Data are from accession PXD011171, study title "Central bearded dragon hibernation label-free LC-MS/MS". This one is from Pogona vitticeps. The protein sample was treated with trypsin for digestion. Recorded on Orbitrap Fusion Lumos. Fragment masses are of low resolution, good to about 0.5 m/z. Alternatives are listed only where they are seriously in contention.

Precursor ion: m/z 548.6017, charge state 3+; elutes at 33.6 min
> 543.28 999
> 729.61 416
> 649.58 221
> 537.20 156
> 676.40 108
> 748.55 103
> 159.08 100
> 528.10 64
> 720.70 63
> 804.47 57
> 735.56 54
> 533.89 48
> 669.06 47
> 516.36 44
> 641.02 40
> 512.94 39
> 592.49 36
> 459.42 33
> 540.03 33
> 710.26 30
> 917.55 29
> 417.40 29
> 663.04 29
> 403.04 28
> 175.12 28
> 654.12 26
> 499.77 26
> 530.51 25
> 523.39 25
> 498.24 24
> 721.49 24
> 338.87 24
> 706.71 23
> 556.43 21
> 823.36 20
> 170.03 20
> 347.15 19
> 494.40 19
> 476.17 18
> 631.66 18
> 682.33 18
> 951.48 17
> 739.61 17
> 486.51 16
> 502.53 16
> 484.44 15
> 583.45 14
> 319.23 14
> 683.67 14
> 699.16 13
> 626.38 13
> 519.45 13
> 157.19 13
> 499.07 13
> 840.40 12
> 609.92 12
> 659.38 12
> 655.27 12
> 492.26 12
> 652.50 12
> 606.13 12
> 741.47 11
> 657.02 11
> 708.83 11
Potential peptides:
- WC[Carbamidomethyl]NEHLKC[Carbamidomethyl]VNKR [almost certain]
Molecular formula: C69H110N24O19S2; Calculated mass: 1642.7820 Da; Precursor mass error: +0.7 ppm; Intensity explained: 36%; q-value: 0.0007; Neutral mass: 1642.783 Da
Ions assigned: 159.08 is immonium W; 175.12 is y1; 338.87 is y5^2; 417.40 is y3; 459.42 is y7^2; 516.36 is y4; 592.49 is y9^2; 649.58 is y10^2; 676.40 is y5; 710.26 is b5-17; 729.61 is y11^2; 735.56 is b11^2; 804.47 is y6; 823.36 is b6-17; 840.40 is b6; 917.55 is y7